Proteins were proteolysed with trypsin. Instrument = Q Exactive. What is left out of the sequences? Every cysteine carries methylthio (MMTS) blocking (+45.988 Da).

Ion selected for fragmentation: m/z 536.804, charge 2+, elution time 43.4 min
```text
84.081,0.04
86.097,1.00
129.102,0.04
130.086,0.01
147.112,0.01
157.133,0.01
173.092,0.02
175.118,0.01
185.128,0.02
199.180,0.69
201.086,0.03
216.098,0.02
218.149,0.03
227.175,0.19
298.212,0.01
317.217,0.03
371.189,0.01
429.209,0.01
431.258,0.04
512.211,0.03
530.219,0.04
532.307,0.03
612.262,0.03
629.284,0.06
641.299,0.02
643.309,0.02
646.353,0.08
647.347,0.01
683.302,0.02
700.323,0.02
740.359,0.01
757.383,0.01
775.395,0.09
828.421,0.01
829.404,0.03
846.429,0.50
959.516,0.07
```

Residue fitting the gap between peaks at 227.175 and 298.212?
That is a gap of 71.037, so it matches alanine (A) (residue mass 71.037).

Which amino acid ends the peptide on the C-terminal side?
Lysine (K)

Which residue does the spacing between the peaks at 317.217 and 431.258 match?
Spacing 114.041 -> asparagine (N), residue mass 114.043.

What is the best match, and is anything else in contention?
IIAENTNVAK [confident]

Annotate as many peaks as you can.
147.112 = y1, 218.149 = y2, 317.217 = y3, 431.258 = y4, 532.307 = y5, 646.353 = y6, 775.395 = y7, 846.429 = y8, 959.516 = y9, 227.175 = b2, 298.212 = b3, 129.102 = y1-H2O, 130.086 = y1-NH3, 757.383 = y7-H2O, 828.421 = y8-H2O, 829.404 = y8-NH3, 199.180 = a2, 157.133 = int(IA-CO), 173.092 = int(AE-CO), 185.128 = int(IA), 201.086 = int(AE), 216.098 = int(NT), 429.209 = int(NTNV), 84.081 = imm(K-NH3), 86.097 = imm(L/I)

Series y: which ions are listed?
y1, y2, y3, y4, y5, y6, y7, y8 and y9.